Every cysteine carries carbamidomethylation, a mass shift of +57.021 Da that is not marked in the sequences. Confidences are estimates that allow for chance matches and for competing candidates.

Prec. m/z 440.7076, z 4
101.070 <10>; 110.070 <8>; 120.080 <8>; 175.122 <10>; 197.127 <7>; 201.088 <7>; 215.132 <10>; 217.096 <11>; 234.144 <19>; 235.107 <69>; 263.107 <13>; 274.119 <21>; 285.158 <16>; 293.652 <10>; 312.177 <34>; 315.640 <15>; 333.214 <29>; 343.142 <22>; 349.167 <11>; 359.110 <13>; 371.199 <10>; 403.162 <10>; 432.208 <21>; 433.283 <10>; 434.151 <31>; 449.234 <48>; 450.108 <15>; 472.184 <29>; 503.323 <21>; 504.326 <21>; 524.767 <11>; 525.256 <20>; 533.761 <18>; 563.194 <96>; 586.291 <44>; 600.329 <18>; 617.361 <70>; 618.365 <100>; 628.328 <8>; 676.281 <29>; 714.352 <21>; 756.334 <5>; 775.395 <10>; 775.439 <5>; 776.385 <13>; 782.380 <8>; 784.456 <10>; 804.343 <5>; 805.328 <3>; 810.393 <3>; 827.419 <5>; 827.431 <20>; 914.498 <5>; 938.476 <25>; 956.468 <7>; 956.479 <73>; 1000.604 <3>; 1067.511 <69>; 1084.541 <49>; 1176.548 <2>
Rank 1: LCCELQELQHHHR
P(correct): 99%
Calculated mass: 1758.8042 Da; Precursor error: -1.7 ppm; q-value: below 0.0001; Precursor neutral mass: 1758.801 Da
Fragment assignments:
101.070,Imm-Q
110.070,Imm-H
175.122,y1
274.119,b2
293.652,y4^2
312.177,y2
349.167,y5-NH3^2
403.162,int. CEL
432.208,y3-NH3
434.151,b3
449.234,y3
450.108,int. CCE
533.761,y8-H2O^2
563.194,b4
586.291,y4
676.281,b5
714.352,y5
804.343,b6
827.431,y6
938.476,y7-H2O
956.479,y7
1067.511,y8-NH3
1084.541,y8

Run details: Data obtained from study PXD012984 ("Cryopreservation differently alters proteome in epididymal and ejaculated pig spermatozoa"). Organism: Sus scrofa domesticus. Conditions of this sample: material: spermatozoa. The protein sample was treated with trypsin for digestion. The data come from TripleTOF 5600.